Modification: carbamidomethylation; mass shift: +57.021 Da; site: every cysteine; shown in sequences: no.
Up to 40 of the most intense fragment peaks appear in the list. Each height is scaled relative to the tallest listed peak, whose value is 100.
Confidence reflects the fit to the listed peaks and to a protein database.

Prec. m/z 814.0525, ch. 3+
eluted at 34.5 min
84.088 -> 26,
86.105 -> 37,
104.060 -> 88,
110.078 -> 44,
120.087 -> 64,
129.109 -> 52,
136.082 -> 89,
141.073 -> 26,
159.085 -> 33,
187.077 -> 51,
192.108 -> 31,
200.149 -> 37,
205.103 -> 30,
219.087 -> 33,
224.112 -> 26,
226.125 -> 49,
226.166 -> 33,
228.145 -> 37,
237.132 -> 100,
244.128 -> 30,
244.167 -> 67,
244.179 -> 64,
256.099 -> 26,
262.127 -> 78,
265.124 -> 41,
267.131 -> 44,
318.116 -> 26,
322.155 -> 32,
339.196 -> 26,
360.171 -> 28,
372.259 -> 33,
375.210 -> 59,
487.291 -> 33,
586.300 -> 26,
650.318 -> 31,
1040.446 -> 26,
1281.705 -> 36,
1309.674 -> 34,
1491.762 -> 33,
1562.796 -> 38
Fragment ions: y2 = 244.167; y3 = 372.259; y4 = 487.291; y13 = 1491.762; b3 = 318.116
Candidates, best first:
1. ADMYTYGFGTDMLFNIIDKPK (confidence 90%)
Elemental formula: C112H166N24O33S2
Calculated mass: 2439.1491 Da
Mass error: -5.5 ppm
Share of listed intensity explained: 11%
Cleavages seen: 5 of 20
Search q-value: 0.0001

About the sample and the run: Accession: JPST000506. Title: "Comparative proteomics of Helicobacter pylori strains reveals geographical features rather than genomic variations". Sample details: organism: Helicobacter pylori. Digestion of the proteins employed trypsin.